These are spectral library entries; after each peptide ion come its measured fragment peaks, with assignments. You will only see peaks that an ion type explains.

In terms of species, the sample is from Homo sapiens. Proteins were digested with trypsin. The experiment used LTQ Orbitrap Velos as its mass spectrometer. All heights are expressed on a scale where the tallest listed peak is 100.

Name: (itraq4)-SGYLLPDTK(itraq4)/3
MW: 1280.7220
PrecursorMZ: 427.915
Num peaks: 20
145.108 7 whole tag
185.092 7 PD-CO internal
213.087 10 PD internal
232.141 3 b1
289.162 5 b2
291.215 19 y1
293.669 9 y4-H2O^2+
302.674 27 y4^2+
374.251 3 y2-H2O
392.262 72 y2
424.231 40 a3
452.225 100 b3
489.278 10 y3-H2O
507.289 37 y3
537.314 26 a4
565.309 74 b4
586.331 5 y4-H2O
604.341 38 y4
650.399 2 a5
678.393 5 b5
Certainty: 0.99

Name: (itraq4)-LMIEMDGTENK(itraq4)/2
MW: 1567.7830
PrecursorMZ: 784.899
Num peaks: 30
104.052 3 imm(M)
145.108 100 whole tag
217.137 18 MI-CO internal
218.144 2 MI-CO internal M+1
230.198 37 a1
231.094 2 TE internal
243.134 6 IE internal
245.132 13 MI internal
247.074 3 MD internal
258.194 81 b1
291.215 78 y1
361.240 8 a2
374.178 5 MIE internal
388.230 22 y2-NH3
389.234 64 b2
405.259 56 y2
474.324 19 a3
502.318 26 b3
516.291 13 y3-H2O
517.277 5 y3-NH3
534.302 16 y3
603.365 2 a4
631.362 26 b4
635.347 8 y4
675.347 9 y5-NH3
692.371 50 y5
807.394 10 y6
877.432 4 b6
934.445 2 b7
938.443 6 y7
Certainty: 0.99

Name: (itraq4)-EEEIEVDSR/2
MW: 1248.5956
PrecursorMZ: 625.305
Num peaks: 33
102.055 1 imm(E)
112.087 3 imm(R-NH3)
145.108 10 whole tag
157.108 2 y1-H2O
158.092 11 y1-NH3
175.119 23 y1
215.139 2 EI-CO internal
241.081 3 EE-H2O internal
243.134 4 EI internal
244.140 4 y2-H2O
245.125 11 y2-NH3
246.157 12 a1
259.093 4 EE internal
262.151 100 y2
274.152 15 b1
354.166 2 EEI-H2O internal
360.151 3 y3-NH3
372.177 2 EEI internal
375.200 4 a2
377.177 2 y3
403.195 11 b2
476.245 4 y4
501.219 1 EEIE internal
504.243 7 a3
514.225 2 b3-H2O
532.237 35 b3
605.289 3 y5
617.326 3 a4
645.321 9 b4
718.372 4 y6
774.364 7 b5
847.417 2 y7
976.456 1 y8
Certainty: 0.99

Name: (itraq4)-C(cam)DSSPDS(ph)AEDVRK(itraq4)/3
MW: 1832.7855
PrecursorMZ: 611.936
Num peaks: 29
145.108 3 whole tag
273.696 64 y3^2+
277.146 4 a1
291.215 6 y1
305.140 4 b1
331.209 4 y4^2+
420.167 10 b2
430.290 2 y2-NH3
431.250 7 y6^2+
465.760 15 y7-H3PO4^2+
489.188 2 b3-H2O
507.199 3 b3
523.273 2 y8-H3PO4^2+
529.359 2 y3-NH3
546.385 7 y3
566.234 2 a4
571.800 24 y9-H3PO4^2+
576.221 7 b4-H2O
579.278 100 p-H3PO4^3+
594.231 9 b4
615.316 7 y10-H3PO4^2+
644.386 2 y4-NH3
658.833 10 y11-H3PO4^2+
661.413 2 y4
716.346 6 y12-H3PO4^2+
806.307 3 b6
930.518 1 y7-H3PO4
1142.590 4 y9-H3PO4
1190.439 5 b10-H3PO4
Certainty: 0.99

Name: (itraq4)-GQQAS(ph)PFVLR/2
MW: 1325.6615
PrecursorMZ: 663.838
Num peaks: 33
112.087 8 imm(R-NH3)
145.108 21 whole tag
157.108 6 y1-H2O
158.093 20 y1-NH3
174.135 33 a1
175.119 100 y1
185.165 8 VL-CO internal
202.131 45 b1
213.160 6 VL internal
217.134 16 PF-CO internal
245.129 33 PF internal
271.177 23 y2-NH3
288.203 30 y2
302.195 36 a2
330.190 49 b2
344.197 21 PFV internal
370.245 7 y3-NH3
387.272 14 y3
430.254 26 a3
441.218 9 b3-NH3
458.248 75 b3
501.291 6 a4
529.286 18 b4
534.341 7 y4
598.307 48 b5-H3PO4
614.369 12 y5-NH3
614.851 17 p-H3PO4^2+
631.394 88 y5
695.359 11 b6-H3PO4
700.416 13 y6-H3PO4
771.452 34 y7-H3PO4
842.430 13 b7-H3PO4
899.511 8 y8-H3PO4
Certainty: 0.99